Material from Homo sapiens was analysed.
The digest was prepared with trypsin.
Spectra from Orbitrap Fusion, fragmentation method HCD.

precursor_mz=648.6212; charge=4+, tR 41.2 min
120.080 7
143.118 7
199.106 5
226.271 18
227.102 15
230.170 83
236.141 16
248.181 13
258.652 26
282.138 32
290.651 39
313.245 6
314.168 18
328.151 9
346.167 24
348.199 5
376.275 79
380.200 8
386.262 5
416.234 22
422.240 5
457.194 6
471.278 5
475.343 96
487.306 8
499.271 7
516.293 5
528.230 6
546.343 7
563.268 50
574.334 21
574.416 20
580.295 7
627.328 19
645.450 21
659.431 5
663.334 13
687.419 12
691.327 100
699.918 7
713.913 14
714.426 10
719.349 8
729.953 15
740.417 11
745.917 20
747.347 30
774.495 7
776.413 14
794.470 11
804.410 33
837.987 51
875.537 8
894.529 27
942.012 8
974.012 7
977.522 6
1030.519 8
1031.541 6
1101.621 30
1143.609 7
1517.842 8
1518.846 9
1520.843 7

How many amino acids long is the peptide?
Its length is 17 residues.

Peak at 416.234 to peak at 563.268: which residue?
Gap: 147.034 | Match: methionine (M) with oxidation | Residue mass: 147.035

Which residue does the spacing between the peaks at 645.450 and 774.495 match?
Gap: 129.045 | Match: glutamate (E) | Residue mass: 129.043

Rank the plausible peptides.
* [TMT6plex]-EGM[Oxidation]QLISEK[TMT6plex]PETEAVVK[TMT6plex] (0.99)

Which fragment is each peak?
199.11 internal PE-CO, 227.10 internal PE, 230.17 intact tag, 328.15 internal PET, 376.28 y1, 416.23 b2, 457.19 internal PETE, 475.34 y2, 487.31 internal EK[TMT6plex], 499.27 b3-CH4SO, 528.23 internal PETEA, 563.27 b3, 574.42 y3, 627.33 b4-CH4SO, 645.45 y4, 663.33 a4, 687.42 internal ISEK[TMT6plex], 691.33 b4, 729.95 y9^2, 740.42 b5-CH4SO, 745.92 b9^2, 774.50 y5, 776.41 a5, 794.47 y10^2, 804.41 b5, 837.99 y11^2, 875.54 y6, 894.53 y12^2, 974.01 b13^2

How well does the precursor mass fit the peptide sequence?
theoretical_mz=648.6197; error=+2.3 ppm.

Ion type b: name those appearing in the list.
b2, b3, b4, b5, b9 and b13.

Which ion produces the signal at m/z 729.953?
Assignment for m/z 729.953: y9^2, i.e. the last 9 residues (KPETEAVVK), charge 2+.